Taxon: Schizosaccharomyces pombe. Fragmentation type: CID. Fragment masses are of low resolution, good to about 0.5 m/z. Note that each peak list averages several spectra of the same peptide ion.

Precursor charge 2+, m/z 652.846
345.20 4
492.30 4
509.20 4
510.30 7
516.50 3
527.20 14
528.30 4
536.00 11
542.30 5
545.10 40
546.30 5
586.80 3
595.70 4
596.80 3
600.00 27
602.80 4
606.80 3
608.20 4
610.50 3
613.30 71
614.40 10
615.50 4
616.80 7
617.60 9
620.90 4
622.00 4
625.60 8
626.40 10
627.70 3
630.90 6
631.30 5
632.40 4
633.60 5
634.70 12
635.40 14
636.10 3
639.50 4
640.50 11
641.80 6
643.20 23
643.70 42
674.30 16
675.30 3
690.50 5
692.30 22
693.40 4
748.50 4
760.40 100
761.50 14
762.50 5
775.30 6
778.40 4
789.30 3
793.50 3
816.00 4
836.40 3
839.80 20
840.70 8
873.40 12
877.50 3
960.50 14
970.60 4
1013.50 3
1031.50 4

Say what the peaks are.
ion	m/z
y5	613.30
y6	760.40
y7	873.40
y8	960.50
b3	345.20
b6	692.30
b7	789.30
b9	1031.50
y9-H2O++	536.00
b5-H2O	527.20
b6-H2O	674.30
b9-H2O	1013.50
b5 or y9++	545.10
precursor-H2O++	643.70
y5 M+1	614.40
b6 M+1	693.40
y6 M+1	761.50

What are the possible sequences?
TDQSLFPEIVR (prob. 0.99)

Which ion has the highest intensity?
The peak at m/z 760.40 is the ion y6, which here means the last 6 residues (FPEIVR), charge 1+.

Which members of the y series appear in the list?
y5, y6, y7 and y8.